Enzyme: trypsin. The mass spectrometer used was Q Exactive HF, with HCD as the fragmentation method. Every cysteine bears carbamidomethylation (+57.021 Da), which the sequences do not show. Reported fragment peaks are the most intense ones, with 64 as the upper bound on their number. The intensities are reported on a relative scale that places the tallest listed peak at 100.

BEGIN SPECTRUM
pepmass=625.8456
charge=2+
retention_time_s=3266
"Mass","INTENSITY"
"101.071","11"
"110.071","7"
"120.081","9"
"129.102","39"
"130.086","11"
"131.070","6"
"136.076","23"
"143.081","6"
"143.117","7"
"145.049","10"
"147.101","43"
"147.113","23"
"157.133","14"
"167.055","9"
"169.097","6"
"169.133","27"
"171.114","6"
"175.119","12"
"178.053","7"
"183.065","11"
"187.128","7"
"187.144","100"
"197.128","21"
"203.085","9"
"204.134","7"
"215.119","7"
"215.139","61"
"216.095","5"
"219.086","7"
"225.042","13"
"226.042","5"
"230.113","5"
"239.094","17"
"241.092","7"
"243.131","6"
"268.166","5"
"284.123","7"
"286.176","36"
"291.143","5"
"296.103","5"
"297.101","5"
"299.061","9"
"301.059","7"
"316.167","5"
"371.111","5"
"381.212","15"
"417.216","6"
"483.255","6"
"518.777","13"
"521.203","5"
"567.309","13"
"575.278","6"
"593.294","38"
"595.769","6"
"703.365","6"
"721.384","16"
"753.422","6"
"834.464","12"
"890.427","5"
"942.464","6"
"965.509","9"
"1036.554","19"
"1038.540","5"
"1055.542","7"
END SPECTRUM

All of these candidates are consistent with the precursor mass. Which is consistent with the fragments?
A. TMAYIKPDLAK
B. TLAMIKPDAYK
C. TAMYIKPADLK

Option B. Count the b and y ions that match: 1 for A, 12 for B and 1 for C.

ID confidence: 99%
Marked peaks: {"129.102": "y1-H2O", "130.086": "y1-NH3", "136.076": "Imm-Y", "147.113": "y1", "187.144": "a2", "197.128": "b2-H2O", "203.085": "internal AM", "215.139": "b2", "268.166": "b3-H2O", "284.123": "internal PDA", "286.176": "b3", "316.167": "internal LAM", "381.212": "y3", "417.216": "b4", "483.255": "y8(2+)", "518.777": "y9(2+)", "575.278": "y5-H2O", "593.294": "y5", "703.365": "y6-H2O", "721.384": "y6", "834.464": "y7", "965.509": "y8", "1036.554": "y9"}